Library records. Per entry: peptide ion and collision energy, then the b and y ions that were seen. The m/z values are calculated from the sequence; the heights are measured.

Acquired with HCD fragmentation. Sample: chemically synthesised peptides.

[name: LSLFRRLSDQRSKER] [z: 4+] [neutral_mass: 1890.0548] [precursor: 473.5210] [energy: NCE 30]
	175.1190	40 = y1
	201.1234	10 = b2
	402.2278	999 = y6++
	458.2651	20 = b11+++
	519.2885	20 = y4
	544.8142	929 = b9++
	572.9883	30 = b14+++
	593.3309	20 = y14+++
$$$$

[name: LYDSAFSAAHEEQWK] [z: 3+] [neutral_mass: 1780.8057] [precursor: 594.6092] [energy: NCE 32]
	147.1128	285 = y1
	277.1547	349 = b2
	333.1921	285 = y2
	392.1816	111 = b3
	428.7010	95 = y6++
	461.2507	79 = y3
	464.2196	95 = y7++
	479.2137	16 = b4
	499.7382	127 = y8++
	543.2542	317 = y9++
	590.2933	159 = y4
	616.7884	476 = y10++
	652.3069	254 = y11++
	695.8229	444 = y12++
	719.3359	285 = y5
	753.3364	999 = y13++
	834.8681	333 = y14++
	856.3948	476 = y6
	927.4319	380 = y7
	998.4690	301 = y8
	1085.5011	587 = y9
	1232.5695	206 = y10
	1303.6066	32 = y11
	1390.6385	16 = y12
$$$$

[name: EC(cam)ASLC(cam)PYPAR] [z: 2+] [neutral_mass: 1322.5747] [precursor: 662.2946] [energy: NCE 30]
	175.1190	80 = y1
	246.1561	10 = y2
	290.0805	180 = b2
	343.2088	300 = y3
	361.1176	70 = b3
	382.1814	70 = y6++
	448.1497	20 = b4
	506.2722	60 = y4
	561.2337	20 = b5
	603.3250	999 = y5
	763.3556	799 = y6
	876.4396	270 = y7
	963.4717	400 = y8
	1034.5088	440 = y9
$$$$

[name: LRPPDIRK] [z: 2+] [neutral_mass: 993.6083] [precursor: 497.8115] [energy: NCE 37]
	147.1128	50 = y1
	270.1924	330 = b2
	303.2139	20 = y2
	314.6925	20 = y5++
	363.2189	120 = y6++
	416.2980	709 = y3
	424.7587	40 = b7++
	531.3250	20 = y4
	579.3250	999 = b5
	628.3777	50 = y5
	692.4090	30 = b6
	725.4304	340 = y6
$$$$

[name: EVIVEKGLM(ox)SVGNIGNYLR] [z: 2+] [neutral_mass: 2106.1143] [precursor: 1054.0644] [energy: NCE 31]
	175.1190	370 = y1
	229.1183	919 = b2
	288.2030	110 = y2
	342.2024	999 = b3
	441.2708	320 = b4
	570.3134	160 = b5
	622.3307	350 = y5
	735.4148	120 = y6
	755.4298	180 = b7
	769.4114	140 = y14++
	833.9327	70 = y15++
	849.4577	60 = y7
	868.5139	130 = b8
	883.4669	60 = y16++
	906.4792	529 = y8
	940.0089	50 = y17++
	1005.5476	190 = y9
	1092.5796	310 = y10
	1239.6150	160 = y11
	1352.6991	70 = y12
	1372.7141	50 = b13
	1409.7206	330 = y13
	1537.8156	110 = y14
	1666.8582	50 = y15
$$$$

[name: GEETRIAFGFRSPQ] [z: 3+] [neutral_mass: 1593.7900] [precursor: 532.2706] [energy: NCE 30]
	147.0764	180 = y1
	187.0713	220 = b2
	244.1292	100 = y2
	287.1350	40 = b5++
	316.1139	20 = b3
	317.6690	20 = y5++
	331.1612	20 = y3
	343.6770	20 = b6++
	346.1797	30 = y6++
	379.1956	30 = b7++
	419.7140	60 = y7++
	487.2623	90 = y4
	573.2627	110 = b5
	589.8251	40 = y10++
	632.8253	50 = b11++
	634.3307	120 = y5
	640.3489	300 = y11++
	676.3413	50 = b12++
	686.3468	70 = b6
	691.3522	440 = y6
	704.8702	999 = y12++
	757.3839	180 = b7
	838.4206	230 = y7
	904.4523	20 = b8
	909.4577	50 = y8
	961.4738	30 = b9
$$$$